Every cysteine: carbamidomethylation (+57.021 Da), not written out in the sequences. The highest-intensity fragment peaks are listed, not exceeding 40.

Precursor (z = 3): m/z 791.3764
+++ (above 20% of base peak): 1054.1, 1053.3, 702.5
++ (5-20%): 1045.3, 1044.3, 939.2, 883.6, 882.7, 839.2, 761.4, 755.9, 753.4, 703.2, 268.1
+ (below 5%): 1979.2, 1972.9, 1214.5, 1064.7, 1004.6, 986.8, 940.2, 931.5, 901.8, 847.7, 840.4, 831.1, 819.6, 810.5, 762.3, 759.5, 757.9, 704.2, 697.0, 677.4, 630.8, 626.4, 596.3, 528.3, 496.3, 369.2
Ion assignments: 759.5 -> y6, 810.5 -> y15(2+), 839.2 -> y16(2+) +G, 882.7 -> y17(2+) +S, 939.2 -> y18(2+) +I, 1004.6 -> y19(2+) +M, 702.5 -> y20(3+) +P, 268.1 -> b2 +(+26.02)-LQ, 496.3 -> b4 +PM, 753.4 -> b7 +ISG, 1053.3 -> y20(2+) or b10
Peptide call: (+26.02)-LQPMISGDGQGTTDGEVDKNQR, 40%
Observed mass: 2371.107 Da

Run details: The biological source of the sample is Arabidopsis thaliana. For digestion, trypsin was used. MS instrument: LTQ Orbitrap Velos. Low-resolution MS/MS; allow 0.5 m/z on fragment masses.